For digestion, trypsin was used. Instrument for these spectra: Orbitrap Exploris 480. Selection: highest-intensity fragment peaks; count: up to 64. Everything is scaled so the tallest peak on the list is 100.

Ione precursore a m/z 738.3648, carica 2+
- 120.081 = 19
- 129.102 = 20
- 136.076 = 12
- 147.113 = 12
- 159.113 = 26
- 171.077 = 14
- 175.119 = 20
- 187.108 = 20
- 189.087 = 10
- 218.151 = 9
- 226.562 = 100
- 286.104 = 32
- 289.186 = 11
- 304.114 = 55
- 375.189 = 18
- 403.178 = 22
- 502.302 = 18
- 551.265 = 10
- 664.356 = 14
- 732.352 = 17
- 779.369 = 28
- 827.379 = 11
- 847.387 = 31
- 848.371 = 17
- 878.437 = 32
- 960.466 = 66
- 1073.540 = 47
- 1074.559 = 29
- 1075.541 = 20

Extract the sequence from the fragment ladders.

Since the precursor at m/z 738.3648 has charge 2+, its neutral mass is 1474.715 Da.

Take water plus a proton (19.018) as the start and read the y series from the C-terminus:
y1 175.119: +156.101 = R
y(n) 502.302: +327.183 = a gap, not read here
y(n) 732.352: +230.050 = possibly D + D
y(n) 847.387: +115.035 = D
y(n) 960.466: +113.079 = L/I
y(n) 1073.540: +113.074 = L/I
Last y ion to whole peptide (MH+): 402.18 = a gap, not read here

b series, read from the N-terminus, beginning at a proton (1.007):
b2 189.087: +188.080 = possibly G + M, or S + T
b3 304.114: +115.027 = D
b4 403.178: +99.064 = V

Result: {188.080}DVLLD{230.050}{327.183}R, incomplete where a mass is shown. L stands for leucine or isoleucine, which have the same mass.

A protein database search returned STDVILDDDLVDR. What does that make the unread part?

- ST: calculated 188.080, observed 188.080
- DD: calculated 230.054, observed 230.050
- LVD: calculated 327.179, observed 327.183
The peptide's calculated mass is 1474.715 Da.

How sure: 0.99
Peak labels: {"y1": 175.119, "y4": 502.302, "y6": 732.352, "y7": 847.387, "y8": 960.466, "y9": 1073.540, "b2": 189.087, "b3": 304.114, "b4": 403.178, "b2-18": 171.077, "b3-18": 286.104, "a4": 375.189}